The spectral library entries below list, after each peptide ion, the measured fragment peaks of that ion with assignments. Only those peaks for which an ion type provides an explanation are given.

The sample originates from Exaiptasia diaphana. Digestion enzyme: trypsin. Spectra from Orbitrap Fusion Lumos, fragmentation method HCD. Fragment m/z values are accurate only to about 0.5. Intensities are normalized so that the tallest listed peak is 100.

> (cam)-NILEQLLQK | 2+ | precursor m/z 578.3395
129.1 18 [y1-H2O]
144.1 20 [a1]
147.2 19 [y1]
172.1 17 [b1]
257.2 100 [a2]
275.2 12 [y2]
285.2 29 [b2]
371.2 26 [y3-NH3]
388.3 17 [y3]
501.3 15 [y4]
612.4 10 [y5-NH3]
629.5 18 [y5]
758.5 32 [y6]
759.5 17 [y6 isotope]
871.6 83 [y7]
872.6 46 [y7 isotope]
Conf.: 0.90